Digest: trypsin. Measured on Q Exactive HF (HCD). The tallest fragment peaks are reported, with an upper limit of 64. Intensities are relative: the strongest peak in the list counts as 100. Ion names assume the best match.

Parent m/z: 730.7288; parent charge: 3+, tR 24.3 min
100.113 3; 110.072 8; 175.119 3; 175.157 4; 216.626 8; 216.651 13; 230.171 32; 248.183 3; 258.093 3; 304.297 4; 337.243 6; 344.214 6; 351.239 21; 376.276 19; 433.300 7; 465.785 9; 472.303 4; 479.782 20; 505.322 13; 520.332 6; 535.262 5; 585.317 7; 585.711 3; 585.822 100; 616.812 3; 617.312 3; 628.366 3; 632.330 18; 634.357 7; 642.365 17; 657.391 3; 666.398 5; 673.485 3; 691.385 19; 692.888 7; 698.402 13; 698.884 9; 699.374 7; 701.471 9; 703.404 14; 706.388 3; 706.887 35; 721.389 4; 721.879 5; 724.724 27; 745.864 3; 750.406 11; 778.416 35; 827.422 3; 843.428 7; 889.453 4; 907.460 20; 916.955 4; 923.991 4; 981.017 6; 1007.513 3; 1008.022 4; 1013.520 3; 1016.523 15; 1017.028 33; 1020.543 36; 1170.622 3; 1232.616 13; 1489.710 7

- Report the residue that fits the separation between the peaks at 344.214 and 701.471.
  A residue mass of 357.258, that of lysine (K) with a TMT 6/10/11-plex tag, matches the observed gap of 357.257.

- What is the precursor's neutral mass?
  2189.165 Da [(m/z − 1.00728) × 3].

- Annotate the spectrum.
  {"cleaved tag": 230.171, "PC[Carbamidomethyl] internal": 258.093, "b(1)": 344.214, "b(2)++": 351.239, "y(1)": 376.276, "b(4)++": 479.782, "y(2)": 505.322, "b(6)++": 585.822, "y(9)++": 616.812, "y(9)++ isotope": 617.312, "y(3)": 634.357, "b(7)++": 642.365, "a(2)": 673.485, "y(4)": 691.385, "b(2)": 701.471, "b(8)++": 706.887, "precursor-H2O+++": 724.724, "b(9)++": 750.406, "y(5)": 778.416, "b(11)++": 843.428, "y(6)-H2O": 889.453, "y(6)": 907.460, "y(12)++": 923.991, "y(7)": 1020.543, "b(6)": 1170.622, "y(9)": 1232.616, "y(11)": 1489.710}

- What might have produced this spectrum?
  [TMT6plex]-NK[TMT6plex]PC[Carbamidomethyl]PDLESGEEK[TMT6plex] (99%)